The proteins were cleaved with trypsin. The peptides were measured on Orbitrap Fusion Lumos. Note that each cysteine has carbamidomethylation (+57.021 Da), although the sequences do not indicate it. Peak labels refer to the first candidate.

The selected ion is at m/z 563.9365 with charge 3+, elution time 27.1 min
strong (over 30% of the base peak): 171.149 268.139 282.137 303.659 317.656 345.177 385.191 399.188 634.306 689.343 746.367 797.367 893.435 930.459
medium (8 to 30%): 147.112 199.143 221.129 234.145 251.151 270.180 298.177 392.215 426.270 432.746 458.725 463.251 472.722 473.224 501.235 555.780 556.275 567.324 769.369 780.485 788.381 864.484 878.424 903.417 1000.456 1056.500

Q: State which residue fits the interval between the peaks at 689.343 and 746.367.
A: Subtraction gives 57.024, which matches the residue mass of glycine (G) (57.021).

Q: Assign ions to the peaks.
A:
y1: 147.112
y2: 234.145
b5^2: 282.137
b6^2: 317.656
y7^2: 345.177
y4: 392.215
b7^2: 399.188
y5: 463.251
b8^2: 472.722
b8^2 isotope: 473.224
b9^2: 501.235
b6: 634.306
y7: 689.343
y8: 746.367
a7: 769.369
b7: 797.367
y9: 893.435
y10: 1056.500

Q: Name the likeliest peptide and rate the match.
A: GDRPHAYFGPEASASK
Probability correct: 99%

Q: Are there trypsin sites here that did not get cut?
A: No site was missed.

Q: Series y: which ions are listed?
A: y1, y2, y4, y5, y7, y8, y9 and y10.

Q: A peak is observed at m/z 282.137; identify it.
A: The m/z 282.137 peak is b5^2, meaning the first 5 residues (GDRPH), charge 2+.